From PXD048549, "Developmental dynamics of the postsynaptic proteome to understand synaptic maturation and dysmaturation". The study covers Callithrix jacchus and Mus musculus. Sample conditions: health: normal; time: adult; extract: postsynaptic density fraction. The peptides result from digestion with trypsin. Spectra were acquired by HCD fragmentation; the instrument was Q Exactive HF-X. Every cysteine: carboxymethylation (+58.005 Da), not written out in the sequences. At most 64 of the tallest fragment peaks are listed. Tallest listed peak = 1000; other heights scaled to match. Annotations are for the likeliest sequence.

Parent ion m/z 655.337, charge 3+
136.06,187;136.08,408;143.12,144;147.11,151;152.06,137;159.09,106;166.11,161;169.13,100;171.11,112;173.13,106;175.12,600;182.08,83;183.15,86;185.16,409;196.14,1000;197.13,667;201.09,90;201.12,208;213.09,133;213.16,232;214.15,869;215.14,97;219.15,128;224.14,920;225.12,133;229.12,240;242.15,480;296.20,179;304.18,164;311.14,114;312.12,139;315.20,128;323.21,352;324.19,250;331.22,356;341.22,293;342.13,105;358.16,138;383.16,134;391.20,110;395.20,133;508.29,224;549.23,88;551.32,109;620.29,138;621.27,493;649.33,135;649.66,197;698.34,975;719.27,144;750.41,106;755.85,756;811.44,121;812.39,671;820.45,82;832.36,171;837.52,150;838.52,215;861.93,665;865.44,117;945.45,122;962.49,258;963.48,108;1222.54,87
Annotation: 136.08 is imm(Y), 166.11 is y2(2+), 175.12 is y1, 185.16 is int LV-28, 201.12 is int ID-28, 213.16 is int LV, 214.15 is a2, 224.14 is b2-18, 225.12 is b2-17, 229.12 is int ID, 242.15 is b2, 311.14 is y4(2+), 323.21 is b3-18, 324.19 is b3-17, 331.22 is y2, 341.22 is b3, 391.20 is int NYL, 551.32 is b5-18, 620.29 is y9(2+), 621.27 is y4, 649.33 is p-18(3+), 649.66 is p-17(3+), 698.34 is y11(2+), 719.27 is y5-17, 755.85 is y12(2+), 812.39 is y13(2+), 832.36 is y6-17, 861.93 is y14(2+), 945.45 is y7-17, 1222.54 is y9-17
Best hit: QLVIDGVNYLIDCERR 0.99
Modified residues: only the fixed ones | Chemical formula: C84H138N24O28S | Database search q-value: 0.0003 | Neutral mass: 1962.989 Da | Cleavage: one end was not made by the enzyme | Order taken from the database: Q1-L2, G6-V7, N8-D12, C13-E14